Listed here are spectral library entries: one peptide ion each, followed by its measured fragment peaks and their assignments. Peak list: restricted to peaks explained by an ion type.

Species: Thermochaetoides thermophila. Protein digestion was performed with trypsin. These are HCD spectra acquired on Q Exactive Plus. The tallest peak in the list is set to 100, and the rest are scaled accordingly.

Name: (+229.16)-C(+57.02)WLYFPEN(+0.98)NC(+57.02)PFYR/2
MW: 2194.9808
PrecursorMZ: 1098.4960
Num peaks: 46
120.080 3 imm. F
136.075 3 imm. Y
158.092 1 y1-17
159.091 3 imm. W
175.119 11 y1
217.132 2 internal FP-28
230.169 24 intact tag
245.128 3 internal FP
275.080 1 internal NC(+57.02)
321.155 4 y2-17
338.182 2 y2
362.205 14 a1
390.199 34 b1
405.158 1 internal C(+57.02)PF
408.190 2 internal YFP
456.170 1 internal PEN(+0.98)N
548.284 13 a2
565.275 9 y4-17
576.279 34 b2
582.300 11 y4
616.199 1 internal PEN(+0.98)NC(+57.02)
661.366 11 a3
689.362 48 b3
725.308 2 y5-17
742.332 8 y5
824.432 10 a4
839.347 7 y6-17
852.425 52 b4
856.375 100 y6
954.378 5 y7-17
971.400 24 y7
971.501 10 a5
999.494 33 b5
1089.488 1 parent-18(2+)
1089.985 2 parent-17(2+)
1100.445 2 y8
1179.483 2 y9-18
1180.467 4 y9-17
1197.494 32 y9
1225.587 4 b7
1340.613 10 b8
1344.562 14 y10
1454.648 2 b9
1507.627 13 y11
1620.710 5 y12
1806.796 2 y13
ID confidence: 0.99